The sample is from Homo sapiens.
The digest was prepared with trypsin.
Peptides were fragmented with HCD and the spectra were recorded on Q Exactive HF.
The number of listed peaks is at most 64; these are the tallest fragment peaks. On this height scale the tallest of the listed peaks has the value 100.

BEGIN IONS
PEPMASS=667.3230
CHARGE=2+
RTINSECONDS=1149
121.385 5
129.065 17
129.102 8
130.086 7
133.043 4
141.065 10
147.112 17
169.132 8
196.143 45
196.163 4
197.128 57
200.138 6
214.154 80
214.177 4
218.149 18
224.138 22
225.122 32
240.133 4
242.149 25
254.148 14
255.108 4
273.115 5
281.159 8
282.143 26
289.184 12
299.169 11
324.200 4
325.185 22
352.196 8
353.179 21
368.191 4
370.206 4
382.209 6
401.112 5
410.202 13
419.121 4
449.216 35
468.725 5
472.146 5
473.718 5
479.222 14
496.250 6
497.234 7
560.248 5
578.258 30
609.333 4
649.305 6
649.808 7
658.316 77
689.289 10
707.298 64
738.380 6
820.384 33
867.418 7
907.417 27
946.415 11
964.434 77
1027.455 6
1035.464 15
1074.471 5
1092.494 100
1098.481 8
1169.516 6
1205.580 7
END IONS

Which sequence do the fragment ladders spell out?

The 2+ precursor at m/z 667.3230 corresponds to a neutral mass of 1332.631 Da.

y-ion ladder, read starting at the C-terminus, from H2O plus a proton (19.018):
y1 147.112: +128.094 = K
y2 218.149: +71.037 = A
y3 289.184: +71.035 = A
y4 449.216: +160.032 = C(+57.02)
y5 578.258: +129.042 = E
y6 707.298: +129.040 = E
y7 820.384: +113.086 = L/I
y8 907.417: +87.033 = S
y9 964.434: +57.017 = G
y10 1035.464: +71.030 = A
y11 1092.494: +57.030 = G
y12 1205.580: +113.086 = L/I
What remains between the final y ion and the whole peptide (MH+)? 128.06 = Q

The b ladder begins at 1.007 (a proton) and is read from the N-terminus:
b2 242.149: +241.142 = perhaps L/I + Q (order unknown)
b3 299.169: +57.020 = G
b4 370.206: +71.037 = A

matched_peptide = QLGAGSIEEC[Carbamidomethyl]AAK; calculated_mass = 1332.634 Da. The ladders do not distinguish L from I.

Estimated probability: 99%
Ions assigned: y1 (147.112) | y2 (218.149) | y3 (289.184) | y4 (449.216) | y5 (578.258) | y6 (707.298) | y7 (820.384) | y8 (907.417) | y9 (964.434) | y10 (1035.464) | y11 (1092.494) | y12 (1205.580) | b2 (242.149) | b3 (299.169) | b4 (370.206) | y1-H2O (129.102) | y1-NH3 (130.086) | y2-H2O (200.138) | y5-H2O (560.248) | y6-H2O (689.289) | y9-H2O (946.415) | y9-H2O^2+ (473.718) | y11-H2O (1074.471) | b2-H2O (224.138) | b2-NH3 (225.122) | b3-H2O (281.159) | b3-NH3 (282.143) | b4-H2O (352.196) | b4-NH3 (353.179) | b5-NH3 (410.202) | b6-H2O (496.250) | b6-NH3 (497.234) | b7-H2O (609.333) | b8-H2O (738.380) | b9-H2O (867.418) | b10-H2O (1027.455) | b11-H2O (1098.481) | b12-H2O (1169.516) | a2 (214.154) | p-H2O^2+ (658.316) | int GA (129.065) | int EEC[Carbamidomethyl]-H2O (401.112) | int EEC[Carbamidomethyl] (419.121) | C(cam) immonium (133.043)